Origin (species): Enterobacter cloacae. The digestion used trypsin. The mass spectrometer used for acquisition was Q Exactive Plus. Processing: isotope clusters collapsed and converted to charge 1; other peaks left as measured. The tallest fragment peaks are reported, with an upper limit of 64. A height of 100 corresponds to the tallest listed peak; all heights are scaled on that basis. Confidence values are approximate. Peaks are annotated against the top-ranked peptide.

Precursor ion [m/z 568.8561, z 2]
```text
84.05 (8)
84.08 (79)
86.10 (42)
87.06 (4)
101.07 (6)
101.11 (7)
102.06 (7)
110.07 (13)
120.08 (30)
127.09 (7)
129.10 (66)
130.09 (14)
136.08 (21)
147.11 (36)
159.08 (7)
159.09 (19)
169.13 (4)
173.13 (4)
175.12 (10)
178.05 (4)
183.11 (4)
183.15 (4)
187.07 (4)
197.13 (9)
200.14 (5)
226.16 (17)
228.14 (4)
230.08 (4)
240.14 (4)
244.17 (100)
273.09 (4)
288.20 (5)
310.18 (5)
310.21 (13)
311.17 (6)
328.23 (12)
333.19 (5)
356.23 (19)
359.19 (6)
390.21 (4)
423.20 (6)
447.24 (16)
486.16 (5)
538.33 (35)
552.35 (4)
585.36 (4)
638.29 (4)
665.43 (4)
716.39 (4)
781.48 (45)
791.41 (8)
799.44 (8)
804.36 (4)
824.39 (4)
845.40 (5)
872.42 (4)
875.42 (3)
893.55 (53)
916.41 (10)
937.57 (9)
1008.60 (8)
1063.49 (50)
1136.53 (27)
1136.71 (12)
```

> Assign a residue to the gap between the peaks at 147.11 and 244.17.
The step is 97.06; proline (P) has residue mass 97.05 and matches it.

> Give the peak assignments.
- 147.11: y1
- 244.17: y2
- 359.19: y3
- 585.36: y5
- 781.48: y7
- 937.57: y9
- 1008.60: y10
- 200.14: b2
- 356.23: b4
- 552.35: b6
- 665.43: b7
- 893.55: b9
- 129.10: y1-H2O
- 130.09: y1-NH3
- 226.16: y2-H2O
- 183.11: b2-NH3
- 240.14: b3-NH3
- 101.11: a1
- 328.23: a4
- 1136.71: p
- 228.14: internal AGV
- 310.21: internal PVL
- 538.33: internal PVLID
- 84.08: Imm-K-NH3
- 86.10: Imm-L/I

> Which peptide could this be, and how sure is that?
* KAGVPVLIDPK | 99%

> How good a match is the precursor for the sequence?
Theoretical m/z 568.8555; mass error +1.0 ppm.